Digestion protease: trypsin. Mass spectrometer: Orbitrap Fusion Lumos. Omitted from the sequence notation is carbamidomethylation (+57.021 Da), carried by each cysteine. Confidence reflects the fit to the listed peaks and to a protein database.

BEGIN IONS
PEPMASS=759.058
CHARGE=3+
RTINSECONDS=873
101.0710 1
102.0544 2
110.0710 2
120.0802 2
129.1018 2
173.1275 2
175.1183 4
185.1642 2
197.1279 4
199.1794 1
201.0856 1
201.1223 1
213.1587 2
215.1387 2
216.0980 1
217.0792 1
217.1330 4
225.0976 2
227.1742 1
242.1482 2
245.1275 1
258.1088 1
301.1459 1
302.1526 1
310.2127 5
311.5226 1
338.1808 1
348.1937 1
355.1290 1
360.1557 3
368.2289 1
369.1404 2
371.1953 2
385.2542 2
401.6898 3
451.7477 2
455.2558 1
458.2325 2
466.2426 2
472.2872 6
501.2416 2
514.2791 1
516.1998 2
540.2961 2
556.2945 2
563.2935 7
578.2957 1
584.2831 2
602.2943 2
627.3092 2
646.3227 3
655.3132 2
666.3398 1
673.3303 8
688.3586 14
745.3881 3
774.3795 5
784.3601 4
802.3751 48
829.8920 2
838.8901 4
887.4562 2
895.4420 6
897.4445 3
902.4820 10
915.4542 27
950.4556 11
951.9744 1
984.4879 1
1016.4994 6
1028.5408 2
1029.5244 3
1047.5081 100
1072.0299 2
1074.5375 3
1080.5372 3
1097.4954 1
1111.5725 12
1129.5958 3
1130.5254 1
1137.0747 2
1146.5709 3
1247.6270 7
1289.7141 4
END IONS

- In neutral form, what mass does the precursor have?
  2274.152 Da, i.e. (m/z − 1.00728) × 3.

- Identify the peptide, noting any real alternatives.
  HSLYTAELITVPFDSESPIR (99%)

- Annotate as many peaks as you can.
  102.0544 is imm. E, 110.0710 is imm. H, 120.0802 is imm. F, 173.1275 is int(SL-CO), 175.1183 is y1+, 197.1279 is int(VP), 199.1794 is int(LI-CO), 201.0856 is int(AE), 201.1223 is int(SL), 215.1387 is int(IT), 217.0792 is int(SE), 217.1330 is int(PF-CO), 225.0976 is b2+, 227.1742 is int(LI), 245.1275 is int(PF), 338.1808 is b3+, 360.1557 is int(PFD), 368.2289 is y3-NH3+, 385.2542 is y3+, 401.6898 is b7++, 455.2558 is y4-NH3+, 458.2325 is b8++, 472.2872 is y4+, 501.2416 is b4+, 556.2945 is b10-H2O++, 584.2831 is b5-H2O+, 602.2943 is b5+, 655.3132 is b6-H2O+, 673.3303 is b6+, 688.3586 is y6+, 774.3795 is a7+, 784.3601 is b7-H2O+, 802.3751 is b7+, 887.4562 is a8+, 897.4445 is b8-H2O+, 915.4542 is b8+, 950.4556 is y8+, 1028.5408 is b9+, 1047.5081 is y9+, 1111.5725 is b10-H2O+, 1129.5958 is b10+, 1146.5709 is y10+, 1247.6270 is y11+

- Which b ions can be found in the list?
  b2, b3, b4, b5, b6, b7, b8, b9 and b10.

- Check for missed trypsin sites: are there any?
  Zero missed sites.

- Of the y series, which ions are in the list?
  y1, y3, y4, y6, y8, y9, y10 and y11.

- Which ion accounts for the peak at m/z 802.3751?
  The peak at m/z 802.3751 belongs to b7+, i.e. the first 7 residues (HSLYTAE), charge 1+.